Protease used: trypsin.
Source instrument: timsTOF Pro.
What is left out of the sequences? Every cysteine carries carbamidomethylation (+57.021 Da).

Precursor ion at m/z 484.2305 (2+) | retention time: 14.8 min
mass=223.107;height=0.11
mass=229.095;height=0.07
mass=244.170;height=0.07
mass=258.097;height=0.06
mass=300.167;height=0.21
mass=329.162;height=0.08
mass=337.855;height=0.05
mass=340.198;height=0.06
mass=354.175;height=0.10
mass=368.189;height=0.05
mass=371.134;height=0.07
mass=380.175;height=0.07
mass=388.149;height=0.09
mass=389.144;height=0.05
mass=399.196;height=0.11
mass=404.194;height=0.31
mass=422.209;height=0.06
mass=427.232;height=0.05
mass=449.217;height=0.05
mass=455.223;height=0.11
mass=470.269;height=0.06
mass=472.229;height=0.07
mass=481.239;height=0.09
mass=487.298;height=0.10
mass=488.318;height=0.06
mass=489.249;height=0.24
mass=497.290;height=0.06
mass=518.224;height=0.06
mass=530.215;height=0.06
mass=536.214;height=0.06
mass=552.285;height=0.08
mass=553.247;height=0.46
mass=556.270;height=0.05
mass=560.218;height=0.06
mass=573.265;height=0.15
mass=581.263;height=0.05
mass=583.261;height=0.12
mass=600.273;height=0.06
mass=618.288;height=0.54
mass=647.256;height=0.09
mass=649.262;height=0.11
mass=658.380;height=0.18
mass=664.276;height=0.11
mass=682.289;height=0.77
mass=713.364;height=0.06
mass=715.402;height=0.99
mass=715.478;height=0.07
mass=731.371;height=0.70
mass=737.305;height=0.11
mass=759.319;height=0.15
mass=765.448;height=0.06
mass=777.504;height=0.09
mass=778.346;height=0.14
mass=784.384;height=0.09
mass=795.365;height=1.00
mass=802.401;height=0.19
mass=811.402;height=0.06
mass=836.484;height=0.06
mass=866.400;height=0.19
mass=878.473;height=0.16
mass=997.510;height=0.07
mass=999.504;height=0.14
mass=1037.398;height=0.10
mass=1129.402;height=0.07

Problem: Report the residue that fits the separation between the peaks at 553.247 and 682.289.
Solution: The gap comes to 129.042. The residue that fits is glutamate (E), residue mass 129.043.

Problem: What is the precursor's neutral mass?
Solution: It is 966.446 Da, since (m/z − 1.00728) × 2 gives that value.

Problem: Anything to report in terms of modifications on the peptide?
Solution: Yes. To be listed: oxidation on M7.

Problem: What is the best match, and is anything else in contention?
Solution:
1. TALEMQM(ox)K (98%)

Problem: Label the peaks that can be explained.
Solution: y6 at 795.365; y5 at 682.289; y6-CH4SO at 731.371; y5-CH4SO at 618.288; y4 at 553.247; y3-H2O at 404.194; y4-CH4SO at 489.249; y7 at 866.400; y6-NH3 at 778.346; y5-H2O at 664.276; y3 at 422.209; y4-NH3 at 536.214

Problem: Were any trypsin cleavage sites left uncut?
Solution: It has none.

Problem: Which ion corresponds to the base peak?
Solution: m/z 795.365, ion y6, the last 6 residues (LEMQMK), charge 1+.

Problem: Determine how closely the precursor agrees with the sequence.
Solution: From the calculated m/z, 484.2330, an error of -5.2 ppm follows.